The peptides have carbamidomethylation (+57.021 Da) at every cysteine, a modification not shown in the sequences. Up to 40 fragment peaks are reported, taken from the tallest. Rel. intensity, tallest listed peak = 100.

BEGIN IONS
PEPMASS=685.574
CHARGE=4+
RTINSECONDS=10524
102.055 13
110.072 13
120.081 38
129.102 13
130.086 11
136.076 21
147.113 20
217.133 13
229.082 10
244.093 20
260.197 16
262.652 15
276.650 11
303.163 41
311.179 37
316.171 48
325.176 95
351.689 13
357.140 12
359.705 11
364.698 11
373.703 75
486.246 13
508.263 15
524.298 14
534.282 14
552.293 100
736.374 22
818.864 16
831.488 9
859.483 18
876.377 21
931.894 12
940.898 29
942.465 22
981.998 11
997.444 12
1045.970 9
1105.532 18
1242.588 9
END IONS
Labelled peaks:
m/z 147.11: y1
m/z 260.20: y2
m/z 942.47: y8
m/z 1105.53: y9
m/z 1242.59: y10
m/z 818.86: y13^2
m/z 876.38: y14^2
m/z 940.90: y15^2
m/z 997.44: y16^2
m/z 1045.97: y17^2
m/z 552.29: b4
m/z 276.65: b4^2
m/z 325.18: b5^2
m/z 373.70: b6^2
m/z 859.48: b7
m/z 129.10: y1-H2O
m/z 130.09: y1-NH3
m/z 931.89: y15-H2O^2
m/z 534.28: b4-H2O
m/z 316.17: b5-H2O^2
m/z 364.70: b6-H2O^2
m/z 524.30: a4
m/z 831.49: a7
m/z 102.06: immonium E
m/z 110.07: immonium H
m/z 120.08: immonium F
m/z 136.08: immonium Y
Potential peptides:
  FRFTPPLEDSCFHYGFNSNYLK [almost certain]
Intensity explained: 75% | Observed mass: 2738.267 Da | Order taken from the database: F1-T4, S10-F12, G15-Y20

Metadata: Sample species: Homo sapiens. Recorded for this sample: method: Q Exactive, LC-MS/MS. Protease used: trypsin. Ion dissociation was performed by HCD.